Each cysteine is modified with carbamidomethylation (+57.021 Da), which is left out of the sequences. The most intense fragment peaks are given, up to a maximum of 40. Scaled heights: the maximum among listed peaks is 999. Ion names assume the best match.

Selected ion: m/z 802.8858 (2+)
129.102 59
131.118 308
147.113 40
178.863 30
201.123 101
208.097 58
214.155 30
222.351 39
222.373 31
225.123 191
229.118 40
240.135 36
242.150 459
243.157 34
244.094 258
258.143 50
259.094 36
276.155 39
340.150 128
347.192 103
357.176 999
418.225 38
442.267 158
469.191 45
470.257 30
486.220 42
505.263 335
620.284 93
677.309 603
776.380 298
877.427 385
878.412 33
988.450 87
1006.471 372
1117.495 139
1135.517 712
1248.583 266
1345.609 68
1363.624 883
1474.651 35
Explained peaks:
129.102,y_1-18
147.113,y_1
201.123,TV internal
214.155,a_2
225.123,b_2-17
229.118,DI internal
242.150,b_2
244.094,QD internal
258.143,y_2-18
259.094,EE internal
276.155,y_2
340.150,b_3-17
347.192,y_3
357.176,b_3
418.225,y_4
442.267,a_4
470.257,b_4
486.220,QDIE internal
505.263,y_5
620.284,y_6
677.309,y_7
776.380,y_8
877.427,y_9
988.450,y_10-18
1006.471,y_10
1117.495,y_11-18
1135.517,y_11
1248.583,y_12
1345.609,y_13-18
1363.624,y_13
1474.651,y_14-17
Sequence: LQDIEETVGDSAAEK 0.99
Elemental formula: C66H109N17O29
Mass error: -0.4 ppm
Bonds covered: 13 of 14
Protein match: Glutamate synthase [NADH] (BJF96_g897, A0AA44WRF6)
Protein positions: 1586-1600
Organism: Verticillium dahliae
Stretches of unproven order: L1-Q2

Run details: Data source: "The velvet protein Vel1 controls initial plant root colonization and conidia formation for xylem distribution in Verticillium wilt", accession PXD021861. In terms of species, the sample is from Verticillium dahliae JR2. The sample: strain: JR2; material: mycelium; medium: potato dextrose medium; time: 72 h growth; extract: GFP-Trap affinity pull-down. Cleavage enzyme: trypsin. Acquisition was done on Q Exactive HF. Charge deconvolution was applied to those fragments whose charge was readable.